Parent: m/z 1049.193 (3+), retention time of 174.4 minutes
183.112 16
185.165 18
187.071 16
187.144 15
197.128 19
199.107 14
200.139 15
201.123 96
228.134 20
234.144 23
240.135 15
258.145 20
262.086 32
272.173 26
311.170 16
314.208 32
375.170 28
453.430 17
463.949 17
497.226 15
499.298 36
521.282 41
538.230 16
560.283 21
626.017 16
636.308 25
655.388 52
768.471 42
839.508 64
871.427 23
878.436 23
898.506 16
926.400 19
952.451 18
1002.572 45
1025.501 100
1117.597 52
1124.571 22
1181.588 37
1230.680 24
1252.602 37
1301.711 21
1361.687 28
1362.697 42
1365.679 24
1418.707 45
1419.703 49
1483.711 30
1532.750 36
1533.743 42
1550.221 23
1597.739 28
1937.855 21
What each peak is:
272.173  y2
499.298  y5
655.388  y7
768.471  y8
839.508  y9
1002.572  y10
1117.597  y11
1230.680  y12
1301.711  y13
926.400  b9
1252.602  b12
1365.679  b13
258.145  a3
228.134  internal GGL
Proposed sequence: LGDDSAVMHVQVISTGSM(ox)ALDYALGVGGLPR
Probability: 90%
Mods: oxidation on M18 | Formula: C135H221N37O45S2 | Calculated mass: 3144.5584 Da | Matched intensity: 30% | Protein: Protein RecA (recA, O52393)

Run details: The sample material stems from Chlorobaculum tepidum TLS. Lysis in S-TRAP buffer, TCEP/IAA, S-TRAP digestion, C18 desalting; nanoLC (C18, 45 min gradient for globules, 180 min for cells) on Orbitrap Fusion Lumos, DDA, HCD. Sample conditions: material: whole cell lysate; time: 20 hours post incubation. Peptides were generated by digestion with trypsin. Fragmentation used: HCD.